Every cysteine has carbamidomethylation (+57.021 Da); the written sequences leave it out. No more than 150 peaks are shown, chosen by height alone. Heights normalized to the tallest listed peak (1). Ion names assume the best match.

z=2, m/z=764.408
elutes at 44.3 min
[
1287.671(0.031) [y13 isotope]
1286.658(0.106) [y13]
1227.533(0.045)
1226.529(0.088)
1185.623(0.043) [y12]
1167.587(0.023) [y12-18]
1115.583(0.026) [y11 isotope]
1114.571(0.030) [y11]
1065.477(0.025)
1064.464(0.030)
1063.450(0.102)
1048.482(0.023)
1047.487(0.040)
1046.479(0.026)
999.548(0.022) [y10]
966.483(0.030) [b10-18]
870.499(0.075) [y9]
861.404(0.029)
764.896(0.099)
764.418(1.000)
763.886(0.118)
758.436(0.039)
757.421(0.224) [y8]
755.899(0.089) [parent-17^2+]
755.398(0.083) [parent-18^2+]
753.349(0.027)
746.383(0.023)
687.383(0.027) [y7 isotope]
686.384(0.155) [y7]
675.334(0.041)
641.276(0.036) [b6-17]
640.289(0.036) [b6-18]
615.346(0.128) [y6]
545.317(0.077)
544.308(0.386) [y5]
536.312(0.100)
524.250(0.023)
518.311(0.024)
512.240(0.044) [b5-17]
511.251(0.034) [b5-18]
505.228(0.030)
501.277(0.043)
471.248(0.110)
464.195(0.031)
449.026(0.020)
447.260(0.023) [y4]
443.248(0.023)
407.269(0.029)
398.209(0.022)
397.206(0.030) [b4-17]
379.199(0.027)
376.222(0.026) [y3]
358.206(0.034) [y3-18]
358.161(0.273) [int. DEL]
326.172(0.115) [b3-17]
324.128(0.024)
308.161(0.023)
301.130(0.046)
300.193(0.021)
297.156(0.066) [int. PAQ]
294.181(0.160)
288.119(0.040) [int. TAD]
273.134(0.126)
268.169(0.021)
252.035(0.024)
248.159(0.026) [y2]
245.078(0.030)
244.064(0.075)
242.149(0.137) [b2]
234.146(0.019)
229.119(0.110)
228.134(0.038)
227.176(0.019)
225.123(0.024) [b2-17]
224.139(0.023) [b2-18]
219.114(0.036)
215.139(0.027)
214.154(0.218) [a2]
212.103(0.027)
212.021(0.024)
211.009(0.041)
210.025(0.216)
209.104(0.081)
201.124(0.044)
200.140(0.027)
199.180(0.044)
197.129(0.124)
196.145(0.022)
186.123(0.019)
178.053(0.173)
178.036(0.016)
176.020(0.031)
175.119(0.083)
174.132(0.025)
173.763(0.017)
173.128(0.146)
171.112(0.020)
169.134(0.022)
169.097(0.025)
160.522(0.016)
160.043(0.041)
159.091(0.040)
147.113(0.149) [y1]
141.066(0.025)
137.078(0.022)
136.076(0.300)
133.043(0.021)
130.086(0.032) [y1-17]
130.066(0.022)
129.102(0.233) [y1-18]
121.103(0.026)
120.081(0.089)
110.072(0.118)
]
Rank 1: QLTADELAAAPAQTK 99%
Formula: C65H110N18O24
Calculated monoisotopic mass: 1526.7940 Da
Cleavages seen: 13 of 14
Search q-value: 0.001
Measured neutral mass: 1526.801 Da
Order not shown by the fragments: Q1-L2

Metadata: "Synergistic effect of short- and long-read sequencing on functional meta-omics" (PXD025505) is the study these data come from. Conditions of this sample: organism: human gut metagenome; material: feces; clinical group: healthy; extract: protein fraction from sequential DNA/RNA/protein extraction, in-gel tryptic digest. Enzyme: trypsin. Mass spectrometer used: Q Exactive HF.